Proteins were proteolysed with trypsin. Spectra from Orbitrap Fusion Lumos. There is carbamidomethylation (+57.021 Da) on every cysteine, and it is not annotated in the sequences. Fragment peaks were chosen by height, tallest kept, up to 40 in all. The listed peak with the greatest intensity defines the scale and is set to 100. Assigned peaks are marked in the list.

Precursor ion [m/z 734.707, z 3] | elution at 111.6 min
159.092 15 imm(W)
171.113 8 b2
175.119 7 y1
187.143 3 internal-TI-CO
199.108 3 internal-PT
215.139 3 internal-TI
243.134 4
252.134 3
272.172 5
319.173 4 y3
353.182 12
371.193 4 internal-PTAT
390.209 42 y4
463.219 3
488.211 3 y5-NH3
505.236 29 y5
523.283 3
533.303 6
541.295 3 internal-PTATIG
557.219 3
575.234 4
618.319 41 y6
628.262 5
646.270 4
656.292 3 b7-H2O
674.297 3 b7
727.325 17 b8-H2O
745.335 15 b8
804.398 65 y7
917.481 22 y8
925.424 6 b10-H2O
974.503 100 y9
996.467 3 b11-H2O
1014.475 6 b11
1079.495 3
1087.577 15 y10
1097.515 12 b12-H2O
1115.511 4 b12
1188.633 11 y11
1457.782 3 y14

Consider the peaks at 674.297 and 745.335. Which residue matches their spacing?
Gap 71.038: alanine (A), residue mass 71.037.

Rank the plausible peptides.
VATEDTGAPTATIGLWIDAGSR (confidence 99%)

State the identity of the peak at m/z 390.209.
m/z 390.209 = y4; the last 4 residues (AGSR), charge 1+.

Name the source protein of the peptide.
Mitochondrial-processing peptidase subunit beta (g.26414, A0A1B6GLP2, Cuerna arida), residues 54 to 75; it is shared, with other genes numbering 1.

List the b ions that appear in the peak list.
b2, b7, b8, b11 and b12.

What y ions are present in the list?
y1, y3, y4, y5, y6, y7, y8, y9, y10, y11 and y14.